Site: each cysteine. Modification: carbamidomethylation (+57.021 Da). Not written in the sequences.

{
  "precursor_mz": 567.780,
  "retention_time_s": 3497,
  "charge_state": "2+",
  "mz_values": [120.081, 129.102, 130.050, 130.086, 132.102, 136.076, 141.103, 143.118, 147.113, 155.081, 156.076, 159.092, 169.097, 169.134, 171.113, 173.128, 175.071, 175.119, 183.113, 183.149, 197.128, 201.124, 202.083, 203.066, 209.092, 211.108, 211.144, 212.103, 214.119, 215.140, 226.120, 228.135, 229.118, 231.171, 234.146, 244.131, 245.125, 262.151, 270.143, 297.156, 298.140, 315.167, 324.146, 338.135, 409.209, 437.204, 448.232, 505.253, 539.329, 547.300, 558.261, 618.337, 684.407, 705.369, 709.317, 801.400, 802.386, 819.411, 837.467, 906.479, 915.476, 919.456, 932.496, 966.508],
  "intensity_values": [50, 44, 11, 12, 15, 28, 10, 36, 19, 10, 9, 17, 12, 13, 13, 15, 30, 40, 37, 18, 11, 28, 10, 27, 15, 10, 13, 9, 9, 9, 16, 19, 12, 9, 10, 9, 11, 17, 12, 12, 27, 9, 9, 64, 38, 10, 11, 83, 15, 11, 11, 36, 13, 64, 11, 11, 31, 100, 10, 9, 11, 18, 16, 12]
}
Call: DSLNSLGWSR (99%)
Modifications: none | Intensity explained: 41% | Observed mass: 1133.545 Da | Stretches of unproven order: D1-S2
Annotated peaks: 175.119 y1 +R | 262.151 y2 +S | 448.232 y3 +W | 505.253 y4 +G | 618.337 y5 +L | 705.369 y6 +S | 819.411 y7 +N | 932.496 y8 +L | 203.066 b2 +DS | 245.125 y2-NH3 | 801.400 y7-H2O | 802.386 y7-NH3 | 915.476 y8-NH3 | 298.140 b3-H2O | 175.071 a2 | 297.156 SLN-H2O internal | 315.167 SLN internal | 159.092 imm. W

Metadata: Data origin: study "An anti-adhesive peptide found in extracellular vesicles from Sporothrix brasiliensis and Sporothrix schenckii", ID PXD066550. The sample was sourced from Sporothrix sp. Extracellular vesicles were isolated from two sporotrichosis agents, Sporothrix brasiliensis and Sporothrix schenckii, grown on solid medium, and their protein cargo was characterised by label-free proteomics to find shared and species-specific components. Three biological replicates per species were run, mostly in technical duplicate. The proteins were cleaved with trypsin. Instrument and fragmentation method: Orbitrap Exploris 480, HCD.